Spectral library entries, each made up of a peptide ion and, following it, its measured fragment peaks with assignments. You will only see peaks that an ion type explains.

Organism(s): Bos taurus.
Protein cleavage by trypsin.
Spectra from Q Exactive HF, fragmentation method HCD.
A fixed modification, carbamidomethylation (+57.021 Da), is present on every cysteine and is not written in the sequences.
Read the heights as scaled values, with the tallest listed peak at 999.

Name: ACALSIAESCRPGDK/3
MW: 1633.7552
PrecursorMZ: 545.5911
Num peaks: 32
129.102 179 y1-H2O
130.086 93 y1-NH3
133.043 100 imm. C(cam)
147.113 289 y1
155.080 80 PG internal
157.134 296 AL-CO internal
173.092 65 AE-CO internal
173.128 563 LS-CO internal
185.128 343 AL internal
201.087 72 AE internal
201.123 353 LS internal
204.080 429 a2
232.075 636 b2
254.150 157 ALS-H2O internal
272.160 295 ALS internal
303.112 275 b3
345.157 73 CAL internal
416.214 148 y4
510.232 283 y9²⁺
566.769 89 y10²⁺
572.318 74 y5
610.288 315 b11²⁺
666.833 167 y12²⁺
702.350 193 y13²⁺
732.343 157 y6
819.376 411 y7
948.419 466 y8
1001.450 65 y9-H2O
1002.444 70 y9-NH3
1019.454 999 y9
1132.536 146 y10
1219.569 246 b11
Confidence: 99%

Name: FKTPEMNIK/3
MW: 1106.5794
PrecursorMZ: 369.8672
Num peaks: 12
120.081 999 imm. F
129.102 356 y1-H2O
130.085 110 y1-NH3
147.113 245 y1
260.198 131 y2
276.171 107 b2
374.239 76 y3
377.218 82 b3
505.279 171 y4
616.306 76 y5-H2O
634.333 80 y5
731.377 95 y6
Confidence: 99%

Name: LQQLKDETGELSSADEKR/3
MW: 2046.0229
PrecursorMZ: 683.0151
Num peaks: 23
175.119 656 y1
187.072 106 GE internal
201.125 136 LS internal
225.126 104 b2-NH3
242.151 389 b2
303.212 157 y2
353.179 107 y6²⁺
370.208 92 b3
396.694 92 y7²⁺
432.259 155 y3
483.292 136 b4
547.278 167 y4
571.788 102 b10²⁺
618.314 319 y5
705.352 525 y6
774.377 118 y7-H2O
792.380 999 y7
839.414 85 y15²⁺
894.437 199 y16-H2O²⁺
903.454 108 y16²⁺
905.463 341 y8
1091.531 108 y10
1142.578 186 b10
Confidence: 99%

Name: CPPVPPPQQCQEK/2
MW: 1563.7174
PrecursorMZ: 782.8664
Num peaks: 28
133.043 40 a1
167.118 16 PP-CO internal
169.133 99 PV-CO internal
195.112 21 PP internal
197.128 33 PV internal
226.119 17 PQ internal
230.096 112 a2
240.080 22 b2-H2O
258.090 76 b2
294.181 65 PPV internal
337.131 22 b3-H2O
355.143 323 b3
426.216 154 a4
436.200 38 b4-H2O
454.211 222 b4
459.211 24 y7²⁺
507.735 84 y8²⁺
556.262 185 y9²⁺
564.240 20 y4
692.301 24 y5
702.848 67 y12²⁺
917.411 158 y7
996.445 14 y8-H2O
1014.464 236 y8
1093.507 24 y9-H2O
1094.489 38 y9-NH3
1111.516 999 y9
1307.635 81 y11
Confidence: 99%

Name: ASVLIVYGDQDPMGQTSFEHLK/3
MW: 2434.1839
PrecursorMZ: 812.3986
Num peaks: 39
110.070 142 imm. H
120.080 79 imm. F
129.101 105 y1-H2O
136.074 160 imm. Y
147.111 106 y1
185.164 155 VL-CO internal
199.180 151 LI-CO internal
213.160 191 VL internal
227.176 229 LI internal
235.145 117 VY-CO internal
240.134 817 b3-H2O
244.093 149 DQ internal
251.150 109 HL internal
258.145 339 b3
260.197 113 y2
263.138 86 VY internal
326.243 81 VLI internal
343.229 149 a4
371.229 415 b4
397.250 110 y3
416.135 122 GDQD internal
466.298 80 b5-H2O
484.307 104 b5
637.812 233 y11²⁺
760.394 171 y6
806.394 104 p-H2O³⁺
845.375 110 y15²⁺
861.442 237 y7
918.398 104 y16-NH3²⁺
926.905 160 y16²⁺
976.441 112 y17²⁺
989.490 86 y8
1046.519 389 y9
1080.511 94 y19-H2O²⁺
1177.547 137 y10
1257.581 97 y11-NH3
1274.617 999 y11
1389.636 156 y12
1689.718 107 y15
Confidence: 99%